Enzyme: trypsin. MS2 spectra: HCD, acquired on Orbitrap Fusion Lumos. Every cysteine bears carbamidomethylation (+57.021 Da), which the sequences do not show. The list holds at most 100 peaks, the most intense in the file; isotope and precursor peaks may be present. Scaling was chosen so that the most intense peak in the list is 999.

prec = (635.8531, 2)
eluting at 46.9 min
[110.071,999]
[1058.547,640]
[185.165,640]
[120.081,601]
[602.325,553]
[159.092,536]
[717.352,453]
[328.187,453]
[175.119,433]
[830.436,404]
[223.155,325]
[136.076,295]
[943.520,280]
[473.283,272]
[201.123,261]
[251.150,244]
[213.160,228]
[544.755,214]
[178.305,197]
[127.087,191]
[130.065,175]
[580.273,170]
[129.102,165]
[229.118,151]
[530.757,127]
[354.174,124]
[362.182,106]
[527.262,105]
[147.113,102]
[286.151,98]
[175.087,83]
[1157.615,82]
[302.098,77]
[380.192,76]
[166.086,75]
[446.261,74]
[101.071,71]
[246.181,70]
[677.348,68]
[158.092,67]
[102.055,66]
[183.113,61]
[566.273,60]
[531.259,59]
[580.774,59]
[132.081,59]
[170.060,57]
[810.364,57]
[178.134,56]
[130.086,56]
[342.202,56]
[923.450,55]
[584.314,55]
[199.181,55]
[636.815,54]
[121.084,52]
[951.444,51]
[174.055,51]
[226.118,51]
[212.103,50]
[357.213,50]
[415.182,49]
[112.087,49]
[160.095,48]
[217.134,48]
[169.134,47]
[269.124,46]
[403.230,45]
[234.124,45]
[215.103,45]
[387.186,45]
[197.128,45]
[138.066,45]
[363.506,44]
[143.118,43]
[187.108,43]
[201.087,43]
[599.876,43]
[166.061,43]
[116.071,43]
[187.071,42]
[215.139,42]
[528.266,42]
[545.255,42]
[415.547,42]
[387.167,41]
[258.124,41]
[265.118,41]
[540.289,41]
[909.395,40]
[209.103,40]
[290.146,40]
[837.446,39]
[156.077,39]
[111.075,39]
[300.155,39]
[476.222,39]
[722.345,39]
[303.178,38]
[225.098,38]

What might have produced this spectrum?
1. LVDLLDEGLQR, probability 99%

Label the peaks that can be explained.
y1	175.119
y2	303.178
y4	473.283
y5	602.325
y6	717.352
y7	830.436
y8	943.520
y9	1058.547
y10	1157.615
b2	213.160
b3	328.187
y1-NH3	158.092
y2-NH3	286.151
y5-H2O	584.314
a2	185.165
EGL internal	300.155
DEG internal	302.098
DLL internal	342.202
LDEG internal	415.182
Imm-Q	101.071
Imm-E	102.055
Imm-R-NH3	112.087